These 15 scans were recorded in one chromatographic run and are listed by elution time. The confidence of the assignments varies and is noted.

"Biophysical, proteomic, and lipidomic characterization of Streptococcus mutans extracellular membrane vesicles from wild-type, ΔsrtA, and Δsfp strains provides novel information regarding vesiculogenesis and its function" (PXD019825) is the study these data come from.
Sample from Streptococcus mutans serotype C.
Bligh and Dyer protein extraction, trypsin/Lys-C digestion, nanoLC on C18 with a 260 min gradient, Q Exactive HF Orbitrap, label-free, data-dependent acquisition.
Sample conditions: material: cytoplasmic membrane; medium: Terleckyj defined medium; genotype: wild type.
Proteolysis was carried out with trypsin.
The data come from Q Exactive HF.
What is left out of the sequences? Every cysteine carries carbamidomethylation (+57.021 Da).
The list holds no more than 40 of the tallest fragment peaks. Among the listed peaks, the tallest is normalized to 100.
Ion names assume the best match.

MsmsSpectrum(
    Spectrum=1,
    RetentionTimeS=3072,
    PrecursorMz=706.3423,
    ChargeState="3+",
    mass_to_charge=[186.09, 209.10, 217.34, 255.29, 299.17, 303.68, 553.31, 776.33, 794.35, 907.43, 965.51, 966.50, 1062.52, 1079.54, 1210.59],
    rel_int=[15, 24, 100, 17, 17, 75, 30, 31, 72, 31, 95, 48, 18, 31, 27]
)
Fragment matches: b(2) (209.10), y(4) (553.31), b(7)-H2O (776.33), b(7) (794.35), b(8) (907.43), y(8) (965.51), y(9)-NH3 (1062.52), y(9) (1079.54), y(10) (1210.59)
Leading candidate: HAYSYTAIMNPTVN(deam)SYKR
Match probability: 40%
Runners-up: none of these, 60%

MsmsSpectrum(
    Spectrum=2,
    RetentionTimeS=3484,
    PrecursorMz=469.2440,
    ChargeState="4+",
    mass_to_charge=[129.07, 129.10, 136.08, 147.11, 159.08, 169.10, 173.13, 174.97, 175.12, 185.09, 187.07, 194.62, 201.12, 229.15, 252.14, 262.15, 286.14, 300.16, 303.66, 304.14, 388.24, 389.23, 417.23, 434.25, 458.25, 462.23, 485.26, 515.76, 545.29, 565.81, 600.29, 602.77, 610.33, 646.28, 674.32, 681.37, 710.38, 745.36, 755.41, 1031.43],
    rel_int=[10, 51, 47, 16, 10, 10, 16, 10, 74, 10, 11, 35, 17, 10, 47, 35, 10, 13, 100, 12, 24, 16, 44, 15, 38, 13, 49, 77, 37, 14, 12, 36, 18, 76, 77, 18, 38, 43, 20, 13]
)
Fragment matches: DA-CO internal (159.08), y(1) (175.12), DA internal (187.07), y(3)++ (194.62), y(4)++ (252.14), AVD internal (286.14), EAV internal (300.16), b(2) (304.14), a(3) (389.23), b(3) (417.23), y(8)++ (458.25), y(4)-H2O (485.26), y(9)++ (515.76), b(4) (545.29), y(5)-H2O (600.29), b(5)-CH4SO (610.33), b(5) (674.32), b(6)-CH4SO (681.37), b(6) (745.36)
Leading candidate: RM(ox)LQEAVDALIDN(deam)GRR
Match probability: 98%

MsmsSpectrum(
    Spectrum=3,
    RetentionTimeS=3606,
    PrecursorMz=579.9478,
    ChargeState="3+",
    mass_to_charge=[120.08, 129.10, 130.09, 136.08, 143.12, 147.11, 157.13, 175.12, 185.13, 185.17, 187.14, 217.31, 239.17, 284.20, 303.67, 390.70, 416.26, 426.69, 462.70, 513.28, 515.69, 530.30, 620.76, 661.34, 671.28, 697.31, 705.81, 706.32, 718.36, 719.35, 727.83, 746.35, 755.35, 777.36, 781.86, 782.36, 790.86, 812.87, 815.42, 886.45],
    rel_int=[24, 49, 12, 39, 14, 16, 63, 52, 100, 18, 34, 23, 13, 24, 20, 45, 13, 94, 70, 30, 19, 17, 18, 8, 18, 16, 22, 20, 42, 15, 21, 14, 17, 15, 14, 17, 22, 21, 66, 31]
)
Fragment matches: a(2) (157.13), y(1) (175.12), b(2) (185.13), b(3) (284.20), y(4) (416.26), y(5)-NH3 (513.28), y(5) (530.30), y(13)++ (620.76), y(6) (661.34), y(14)++ (671.28), y(7) (718.36), y(15)++ (727.83), y(16)++ (777.36), y(17)++ (812.87), y(8) (815.42), y(9) (886.45)
Leading candidate: IAVLTSGGDAPGMNAAVR with a calcium ion in place of two protons (+37.947 Da) (unlocalised)
Match probability: 90%

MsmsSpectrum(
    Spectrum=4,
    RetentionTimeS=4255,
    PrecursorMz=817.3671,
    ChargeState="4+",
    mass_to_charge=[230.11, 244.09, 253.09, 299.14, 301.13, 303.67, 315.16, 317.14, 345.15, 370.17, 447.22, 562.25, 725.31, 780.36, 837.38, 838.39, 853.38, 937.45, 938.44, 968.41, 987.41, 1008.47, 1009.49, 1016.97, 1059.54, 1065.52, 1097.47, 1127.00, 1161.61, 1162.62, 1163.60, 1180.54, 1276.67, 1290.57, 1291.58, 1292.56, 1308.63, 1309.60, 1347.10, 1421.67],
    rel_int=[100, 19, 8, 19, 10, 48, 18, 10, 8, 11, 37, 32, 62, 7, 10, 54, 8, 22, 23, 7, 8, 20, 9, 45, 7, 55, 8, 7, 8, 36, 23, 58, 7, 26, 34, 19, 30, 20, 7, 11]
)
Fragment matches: b(2) (230.11), QN(deam) internal (244.09), DH internal (253.09), b(3)-H2O (299.14), WN internal (301.13), y(3)-H2O (315.16), b(3) (317.14), SAW internal (345.15), b(4)-H2O (370.17), y(4) (447.22), y(5) (562.25), y(6) (725.31), y(15)++ (837.38), y(7) (838.39), y(8) (937.45), y(18)++ (1016.97), y(10) (1065.52), y(11) (1180.54), y(12)-NH3 (1291.58), y(24)++ (1347.10), y(13) (1421.67)
Leading candidate: TQSAWNSDSEKPFDDHLQN(deam)GAVLYDNEGK
Match probability: 90%

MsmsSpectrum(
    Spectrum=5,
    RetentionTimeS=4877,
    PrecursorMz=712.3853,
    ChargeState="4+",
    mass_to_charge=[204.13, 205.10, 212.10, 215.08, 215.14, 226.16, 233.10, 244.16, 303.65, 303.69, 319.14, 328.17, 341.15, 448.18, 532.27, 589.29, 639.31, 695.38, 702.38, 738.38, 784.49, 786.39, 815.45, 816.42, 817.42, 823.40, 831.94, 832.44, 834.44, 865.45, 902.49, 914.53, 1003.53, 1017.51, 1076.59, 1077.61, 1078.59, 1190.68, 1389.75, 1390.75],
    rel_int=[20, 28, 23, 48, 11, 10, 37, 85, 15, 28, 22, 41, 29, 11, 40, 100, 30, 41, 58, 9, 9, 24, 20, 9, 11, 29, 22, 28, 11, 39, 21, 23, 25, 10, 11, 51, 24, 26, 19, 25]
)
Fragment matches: y(2) (204.13), PNE internal (341.15), y(6) (532.27), y(7) (589.29), b(12)++ (695.38), y(8) (702.38), y(9) (815.45), b(15)++ (865.45), y(10) (902.49), y(11) (1003.53), b(12) (1389.75), b(12) isotope (1390.75)
Leading candidate: KKALHSVSIDFYPNEITSLIGPSGSGK with an M+1 precursor
Match probability: 90%

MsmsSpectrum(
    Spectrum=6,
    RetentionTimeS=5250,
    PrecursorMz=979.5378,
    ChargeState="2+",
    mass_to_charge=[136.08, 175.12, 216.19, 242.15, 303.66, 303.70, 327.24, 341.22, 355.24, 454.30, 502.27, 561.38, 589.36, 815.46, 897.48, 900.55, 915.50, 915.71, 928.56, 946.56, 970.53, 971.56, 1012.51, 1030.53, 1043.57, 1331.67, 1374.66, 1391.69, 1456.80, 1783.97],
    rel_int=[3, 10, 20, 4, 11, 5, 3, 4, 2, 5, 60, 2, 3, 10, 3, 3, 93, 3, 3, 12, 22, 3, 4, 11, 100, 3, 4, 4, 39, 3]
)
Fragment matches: y(1) (175.12), y(8) (915.50), b(8) (928.56), p-H2O++ (970.53), y(9)-H2O (1012.51), y(9) (1030.53), b(16) (1783.97)
Leading candidate: AE(me)RAIIFIDEIDAVGRR
Match probability: 30%
Runners-up: AER(me)AIIFIDEIDAVGRR, 5%; none of these, 65%
Same sequence; the site is what is uncertain.

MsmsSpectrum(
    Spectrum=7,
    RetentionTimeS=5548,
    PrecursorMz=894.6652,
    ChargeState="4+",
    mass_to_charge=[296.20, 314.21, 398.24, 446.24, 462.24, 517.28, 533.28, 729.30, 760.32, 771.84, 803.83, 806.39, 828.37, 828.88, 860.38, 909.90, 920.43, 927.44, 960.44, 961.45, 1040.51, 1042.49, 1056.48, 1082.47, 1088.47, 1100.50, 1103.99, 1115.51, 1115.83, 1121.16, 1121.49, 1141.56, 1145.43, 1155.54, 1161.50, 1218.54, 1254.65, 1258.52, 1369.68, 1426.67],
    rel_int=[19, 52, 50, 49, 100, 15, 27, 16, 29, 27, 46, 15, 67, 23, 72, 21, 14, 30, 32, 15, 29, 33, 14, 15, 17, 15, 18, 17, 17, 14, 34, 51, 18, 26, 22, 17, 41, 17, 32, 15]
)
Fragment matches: nothing assigned
Leading candidate: not identified

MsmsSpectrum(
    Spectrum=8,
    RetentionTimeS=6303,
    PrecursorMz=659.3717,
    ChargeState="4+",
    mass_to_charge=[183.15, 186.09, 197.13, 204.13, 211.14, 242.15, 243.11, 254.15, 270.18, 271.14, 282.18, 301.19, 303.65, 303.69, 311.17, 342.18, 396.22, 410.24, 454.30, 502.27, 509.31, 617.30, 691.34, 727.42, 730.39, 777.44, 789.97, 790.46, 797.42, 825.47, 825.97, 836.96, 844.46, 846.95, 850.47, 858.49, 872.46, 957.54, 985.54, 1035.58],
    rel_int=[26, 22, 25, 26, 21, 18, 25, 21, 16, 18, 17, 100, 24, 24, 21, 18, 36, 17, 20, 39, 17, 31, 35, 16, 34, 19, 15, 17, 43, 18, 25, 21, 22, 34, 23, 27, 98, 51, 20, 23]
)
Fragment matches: nothing assigned
Leading candidate: no reliable match

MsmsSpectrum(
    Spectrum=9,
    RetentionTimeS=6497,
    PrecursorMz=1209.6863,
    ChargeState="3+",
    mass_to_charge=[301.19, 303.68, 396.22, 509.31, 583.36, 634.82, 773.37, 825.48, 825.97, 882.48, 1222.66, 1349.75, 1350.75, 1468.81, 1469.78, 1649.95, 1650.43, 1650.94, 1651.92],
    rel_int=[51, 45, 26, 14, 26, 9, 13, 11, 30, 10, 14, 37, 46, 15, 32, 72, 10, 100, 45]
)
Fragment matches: y(3) (301.19), NALP internal (396.22), PLANI internal (509.31), b(8) (773.37), y(15)++ (825.48), y(15)++ isotope (825.97), b(15) (1468.81), y(15) (1649.95), y(15) isotope (1650.94)
Leading candidate: IISGSEADIKVGNALPLANIPVGTFIHNIELKPGK with an M+1 precursor
Match probability: 55%
Runners-up: none of these, 45%

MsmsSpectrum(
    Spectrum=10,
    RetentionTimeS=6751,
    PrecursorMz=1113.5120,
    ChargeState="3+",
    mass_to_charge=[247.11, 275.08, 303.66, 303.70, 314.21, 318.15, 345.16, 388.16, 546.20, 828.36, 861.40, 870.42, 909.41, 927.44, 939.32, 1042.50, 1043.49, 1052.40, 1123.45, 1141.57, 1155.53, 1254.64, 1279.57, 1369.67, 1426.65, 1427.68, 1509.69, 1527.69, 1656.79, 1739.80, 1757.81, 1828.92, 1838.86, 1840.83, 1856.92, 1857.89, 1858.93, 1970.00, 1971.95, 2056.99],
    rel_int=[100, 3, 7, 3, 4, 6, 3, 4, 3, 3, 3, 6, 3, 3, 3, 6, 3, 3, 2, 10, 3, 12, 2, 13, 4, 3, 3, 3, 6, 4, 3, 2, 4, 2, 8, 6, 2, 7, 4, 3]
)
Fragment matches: y(2) (247.11), NC internal (275.08), b(3) (314.21), y(3) (318.15), CLA internal (345.16), NCL internal (388.16), b(16)-H2O++ (870.42), b(9) (1042.50), b(10) (1141.57), b(11) (1254.64), b(12) (1369.67), b(15) (1656.79), b(16)-H2O (1739.80), b(16) (1757.81), b(17)-H2O (1838.86), b(17) (1856.92), b(18) (1970.00), b(19) (2056.99)
Leading candidate: TIVFNTNHDVLDGTETVISGASCTTNCLAPM
Match probability: 90%

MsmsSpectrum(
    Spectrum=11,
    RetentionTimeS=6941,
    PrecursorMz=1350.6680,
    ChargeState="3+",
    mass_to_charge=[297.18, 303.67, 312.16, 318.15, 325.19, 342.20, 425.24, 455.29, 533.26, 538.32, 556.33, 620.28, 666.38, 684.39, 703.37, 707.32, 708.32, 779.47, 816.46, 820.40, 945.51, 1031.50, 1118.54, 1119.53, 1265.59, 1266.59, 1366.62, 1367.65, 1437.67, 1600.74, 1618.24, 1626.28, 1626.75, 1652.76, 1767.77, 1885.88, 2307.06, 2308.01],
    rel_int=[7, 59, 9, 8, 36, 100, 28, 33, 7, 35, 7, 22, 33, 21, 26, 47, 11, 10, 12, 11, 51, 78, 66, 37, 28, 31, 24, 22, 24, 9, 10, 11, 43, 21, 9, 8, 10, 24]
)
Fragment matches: PNI internal (325.19), b(3) (342.20), b(4) (455.29), y(4) (533.26), y(5) (620.28), b(6)-H2O (666.38), b(6) (684.39), y(6) (707.32), b(7)-H2O (779.47), y(7) (820.40), y(9) (1031.50), y(10) (1118.54), y(11) (1265.59), y(23)-H2O++ (1266.59), y(12) (1366.62), y(13) (1437.67), y(30)-NH3++ (1618.24), y(30)++ (1626.75), y(15) (1652.76), y(16) (1767.77), y(21) (2308.01)
Leading candidate: DLLLQTLPGYLSGKIEPQ(deam)AQDDSQATFSPNISSQEEK with an M+1 precursor
Match probability: 45%
Runners-up: DLLLQTLPGYLSGKIEPQAQ(deam)DDSQATFSPNISSQEEK with an M+1 precursor, 35%; DLLLQTLPGYLSGKIEPQAQDDSQ(deam)ATFSPNISSQEEK with an M+1 precursor, 5%; none of these, 15%

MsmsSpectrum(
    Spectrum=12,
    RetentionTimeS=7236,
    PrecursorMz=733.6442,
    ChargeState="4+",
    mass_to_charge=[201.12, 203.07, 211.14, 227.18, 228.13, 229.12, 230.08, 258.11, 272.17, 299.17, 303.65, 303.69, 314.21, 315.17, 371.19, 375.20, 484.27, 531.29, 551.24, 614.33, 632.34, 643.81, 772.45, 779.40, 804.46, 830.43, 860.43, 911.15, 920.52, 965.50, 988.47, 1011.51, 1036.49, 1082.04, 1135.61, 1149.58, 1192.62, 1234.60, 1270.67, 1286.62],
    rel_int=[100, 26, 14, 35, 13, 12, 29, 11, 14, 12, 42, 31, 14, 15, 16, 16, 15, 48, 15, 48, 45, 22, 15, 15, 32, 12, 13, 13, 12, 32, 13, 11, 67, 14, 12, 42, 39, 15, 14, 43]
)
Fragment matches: b(2) (201.12), LI internal (227.18), NI internal (228.13), QE internal (258.11), NIA internal (299.17), b(3) (314.21), GGIS internal (315.17), IQE internal (371.19), y(3) (375.20), LIQE internal (484.27), y(5) (531.29), y(6)-H2O (614.33), y(6) (632.34), y(7) (779.40), y(25)+++ (911.15), y(9) (965.50), y(19)++ (1011.51), y(11) (1135.61), b(24)-NH3++ (1270.67)
Leading candidate: TVLIQELIHNIAQEHGGISVFTGVGE(me)R
Match probability: 40%
Runners-up: none of these, 60%

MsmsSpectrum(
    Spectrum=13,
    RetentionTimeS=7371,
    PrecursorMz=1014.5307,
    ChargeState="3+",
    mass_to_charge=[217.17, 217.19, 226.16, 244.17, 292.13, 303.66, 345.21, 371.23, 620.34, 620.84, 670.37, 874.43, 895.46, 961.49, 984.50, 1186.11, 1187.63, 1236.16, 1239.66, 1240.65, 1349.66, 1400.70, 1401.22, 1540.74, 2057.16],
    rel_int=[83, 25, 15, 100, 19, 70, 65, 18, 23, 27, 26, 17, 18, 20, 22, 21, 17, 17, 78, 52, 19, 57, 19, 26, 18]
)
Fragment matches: y(2)-H2O (226.16), y(2) (244.17), y(3) (345.21), b(3) (371.23), y(11)++ (620.34), y(11)++ isotope (620.84), b(6) (670.37), b(8) (961.49), y(21)++ (1186.11), y(11) (1239.66), y(14) (1540.74)
Leading candidate: KIEEAVYQLLEALGEDPNREGLLDTPK with an M+1 precursor
Match probability: 65%
Runners-up: KIEEAVYQLLEALGEDPN(deam)REGLLDTPK, 10%; none of these, 25%
The 1 Da shift has two readings: isotope or deamidation.

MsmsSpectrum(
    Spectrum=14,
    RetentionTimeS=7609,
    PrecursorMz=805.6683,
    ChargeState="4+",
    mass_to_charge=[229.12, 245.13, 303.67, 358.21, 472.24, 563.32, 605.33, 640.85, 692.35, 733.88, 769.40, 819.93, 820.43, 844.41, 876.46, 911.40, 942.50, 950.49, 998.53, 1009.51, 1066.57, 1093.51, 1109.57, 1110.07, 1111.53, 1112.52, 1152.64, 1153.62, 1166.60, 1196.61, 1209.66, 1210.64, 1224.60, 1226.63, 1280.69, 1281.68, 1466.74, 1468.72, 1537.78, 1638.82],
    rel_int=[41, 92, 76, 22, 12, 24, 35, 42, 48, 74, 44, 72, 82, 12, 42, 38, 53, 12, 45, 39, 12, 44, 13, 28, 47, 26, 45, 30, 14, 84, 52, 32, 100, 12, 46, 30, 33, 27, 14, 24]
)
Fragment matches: nothing assigned
Leading candidate: no confident match

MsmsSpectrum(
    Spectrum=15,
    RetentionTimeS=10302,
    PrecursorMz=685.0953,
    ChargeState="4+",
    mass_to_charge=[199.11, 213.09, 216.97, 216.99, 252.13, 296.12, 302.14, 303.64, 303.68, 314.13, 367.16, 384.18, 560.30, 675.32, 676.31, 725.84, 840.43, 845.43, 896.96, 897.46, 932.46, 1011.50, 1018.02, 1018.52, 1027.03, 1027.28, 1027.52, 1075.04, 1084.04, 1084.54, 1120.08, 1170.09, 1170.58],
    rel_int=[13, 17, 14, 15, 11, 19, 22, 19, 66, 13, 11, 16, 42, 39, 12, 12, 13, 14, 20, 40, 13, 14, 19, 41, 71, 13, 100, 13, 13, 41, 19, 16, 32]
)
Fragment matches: PT internal (199.11), DP internal (213.09), DPT-H2O internal (296.12), b(3) (302.14), DPT internal (314.13), PTAN internal (384.18), y(5) (560.30), y(6) (675.32), y(16)++ (840.43), y(8) (845.43), y(17)++ (896.96), y(17)++ isotope (897.46), y(9) (932.46), y(19)-H2O++ (1018.02), y(19)-NH3++ (1018.52), y(19)++ (1027.03), y(20)-H2O++ (1075.04), y(20)++ (1084.04), y(22)++ (1170.09), y(22)++ isotope (1170.58)
Leading candidate: SVDPTANPYLALAVLLESGLDGIENK, carrying a calcium ion in place of two protons (+37.947 Da) at an undetermined site
Match probability: 40%
Runners-up: none of these, 60%